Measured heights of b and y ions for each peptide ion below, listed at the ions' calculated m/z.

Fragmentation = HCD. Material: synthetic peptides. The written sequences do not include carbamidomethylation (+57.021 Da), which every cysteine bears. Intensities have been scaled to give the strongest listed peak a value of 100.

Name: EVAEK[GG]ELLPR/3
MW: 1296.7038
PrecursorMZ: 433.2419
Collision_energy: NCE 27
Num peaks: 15
136.589 3 y2 2+
175.119 15 y1
193.132 3 y3 2+
229.118 6 b2
249.674 2 y4 2+
272.172 100 y2
385.256 77 y3
435.264 22 y6 2+
498.340 63 y4
499.785 3 y7 2+
535.304 14 y8 2+
584.838 1 y9 2+
627.382 32 y5
869.520 5 y6
913.463 1 b7

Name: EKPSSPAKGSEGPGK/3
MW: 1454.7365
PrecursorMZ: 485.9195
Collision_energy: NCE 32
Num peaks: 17
147.113 3 y1
204.134 1 y2
301.187 5 y3
358.208 9 y4
380.203 3 y8 2+
464.248 14 y10 2+
487.251 2 y5
507.764 18 y11 2+
551.280 13 y12 2+
574.283 3 y6
599.807 100 y13 2+
631.305 20 y7
759.400 6 y8
830.437 3 y9
927.489 13 y10
1014.521 4 y11
1101.553 4 y12

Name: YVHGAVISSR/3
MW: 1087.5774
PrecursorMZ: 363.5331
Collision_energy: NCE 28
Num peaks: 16
175.095 2 y3 2+
175.119 13 y1
229.113 1 b4 2+
231.637 3 y4 2+
262.151 10 y2
349.183 100 y3
400.198 7 b3
413.730 5 y8 2+
414.224 2 b8 2+
457.219 7 b4
462.267 32 y4
463.264 7 y9 2+
528.257 34 b5
561.336 2 y5
627.325 28 b6
689.394 3 y7

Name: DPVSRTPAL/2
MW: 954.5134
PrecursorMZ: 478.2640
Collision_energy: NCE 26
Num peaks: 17
132.102 15 y1
213.087 27 b2
300.192 15 y3
312.155 19 b3
328.672 5 b6 2+
372.224 6 y7 2+
377.198 4 b7 2+
399.187 3 b4
401.239 4 y4
412.717 25 b8 2+
420.751 41 y8 2+
555.289 5 b5
557.341 12 y5
644.373 100 y6
656.336 19 b6
743.441 49 y7
824.426 19 b8